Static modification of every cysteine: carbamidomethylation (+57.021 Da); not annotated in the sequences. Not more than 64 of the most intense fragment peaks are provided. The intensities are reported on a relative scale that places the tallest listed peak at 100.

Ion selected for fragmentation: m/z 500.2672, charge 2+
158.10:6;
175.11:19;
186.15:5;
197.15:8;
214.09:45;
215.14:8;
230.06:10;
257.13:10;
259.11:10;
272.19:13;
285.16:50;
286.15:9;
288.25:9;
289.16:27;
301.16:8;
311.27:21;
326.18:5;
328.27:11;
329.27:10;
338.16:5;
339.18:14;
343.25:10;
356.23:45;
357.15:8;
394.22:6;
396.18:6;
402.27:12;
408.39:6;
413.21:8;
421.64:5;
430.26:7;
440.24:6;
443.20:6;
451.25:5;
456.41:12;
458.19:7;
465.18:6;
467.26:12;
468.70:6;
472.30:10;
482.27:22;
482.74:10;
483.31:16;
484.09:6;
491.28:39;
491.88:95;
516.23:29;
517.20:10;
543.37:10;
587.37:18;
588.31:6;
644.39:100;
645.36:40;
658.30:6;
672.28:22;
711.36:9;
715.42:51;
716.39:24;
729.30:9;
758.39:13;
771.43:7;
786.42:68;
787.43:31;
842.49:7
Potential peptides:
* VNAAGANLNR (confidence 0.98)
Precursor mass error: -5.9 ppm
Protein: Peptidase M14 domain-containing protein (AB1Y20_009936, A0AB34K6I4)
Measured neutral mass: 998.520 Da
Labelled peaks:
158.10	y1-NH3
175.11	y1
186.15	a2
197.15	b2-NH3
214.09	b2
257.13	a3
272.19	y2-NH3
285.16	b3
289.16	y2
328.27	a4
338.16	b4-H2O
339.18	b4-NH3
356.23	b4
357.15	b4 M+1
396.18	b5-NH3
402.27	y3
413.21	b5
467.26	b6-NH3
491.28	prec-H2O 2+
516.23	y4
517.20	y4 M+1
587.37	y5
588.31	y5 M+1
644.39	y6
645.36	y6 M+1
711.36	b8
715.42	y7
716.39	y7 M+1
786.42	y8
787.43	y8 M+1

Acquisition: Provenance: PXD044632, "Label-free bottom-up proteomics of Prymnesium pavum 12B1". Derived from Prymnesium parvum. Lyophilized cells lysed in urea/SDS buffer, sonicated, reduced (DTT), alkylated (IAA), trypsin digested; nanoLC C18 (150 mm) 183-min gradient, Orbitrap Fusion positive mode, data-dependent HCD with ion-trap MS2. The sample: strain: 12B1; material: lyophilized cell pellet; extract: tryptic peptides (urea/SDS lysate). Peptides were produced with trypsin as the protease. Data were collected with CID fragmentation on Orbitrap Fusion. Expect fragment mass errors of up to 0.5 m/z.